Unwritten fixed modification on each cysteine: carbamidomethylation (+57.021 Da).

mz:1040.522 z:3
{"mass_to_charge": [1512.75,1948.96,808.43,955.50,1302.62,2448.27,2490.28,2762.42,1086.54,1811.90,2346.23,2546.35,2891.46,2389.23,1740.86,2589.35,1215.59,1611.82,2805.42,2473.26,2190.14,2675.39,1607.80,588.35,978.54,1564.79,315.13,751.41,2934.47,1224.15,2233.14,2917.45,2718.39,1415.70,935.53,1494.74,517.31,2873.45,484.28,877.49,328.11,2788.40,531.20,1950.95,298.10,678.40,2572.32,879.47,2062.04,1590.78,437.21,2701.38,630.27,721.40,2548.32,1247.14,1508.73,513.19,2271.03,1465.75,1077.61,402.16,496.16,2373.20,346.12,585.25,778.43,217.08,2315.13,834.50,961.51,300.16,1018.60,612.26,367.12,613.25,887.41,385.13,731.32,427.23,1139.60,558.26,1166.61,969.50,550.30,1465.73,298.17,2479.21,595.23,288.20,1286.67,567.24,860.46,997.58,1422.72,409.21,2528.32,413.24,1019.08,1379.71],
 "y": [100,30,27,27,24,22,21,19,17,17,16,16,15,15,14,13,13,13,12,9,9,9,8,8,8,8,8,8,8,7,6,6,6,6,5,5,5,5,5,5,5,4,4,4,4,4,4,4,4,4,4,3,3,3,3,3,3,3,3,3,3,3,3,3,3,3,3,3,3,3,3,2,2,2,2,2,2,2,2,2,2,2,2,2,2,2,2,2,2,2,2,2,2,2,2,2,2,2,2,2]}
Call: GQESEVTGVK[Carbamyl]IHAEVPLSEMFGYATQLR
Probability correct: 90%
PTMs: carbamylation on K10; Share of listed intensity explained: 68%; Cleavages seen: 24 of 27
Assigned peaks:
ion	m/z
y13	1512.75
y17	1948.96
y7	808.43
y8	955.50
y11	1302.62
y22	2490.28
y9	1086.54
y16	1811.90
y21	2389.23
y15	1740.86
y23	2589.35
y10	1215.59
y14	1611.82
y25	2805.42
y22-NH3	2473.26
b15	1607.80
y5	588.35
b3	315.13
y6	751.41
y26	2934.47
y19	2233.14
y26-NH3	2917.45
y24	2718.39
y12	1415.70
y13-H2O	1494.74
y4	517.31
ESE-H2O internal	328.11
y25-NH3	2788.40
b5	531.20
b3-NH3	298.10
y23-NH3	2572.32
y18	2062.04
b15-NH3	1590.78
HAEV internal	437.21
y24-NH3	2701.38
b6	630.27
b14	1508.73
b5-H2O	513.19
b4	402.16
ESE internal	346.12
ES internal	217.08
AEV internal	300.16
b6-H2O	612.26
b6-NH3	613.25
b9	887.41
b4-NH3	385.13
b7	731.32
PLSEM internal	558.26
y20++	1166.61
PLS internal	298.17
y2	288.20
y23-NH3++	1286.67

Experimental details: Sample species: Enterobacter cloacae. Sample conditions: strain: ATCC 23355; material: cell lysate; extract: streptavidin enrichment of click-labelled proteins. Digestion protease: trypsin. Spectra from Q Exactive Plus. The peak lists were processed by MaxQuant, which moves fragments of known charge to their 1+ m/z.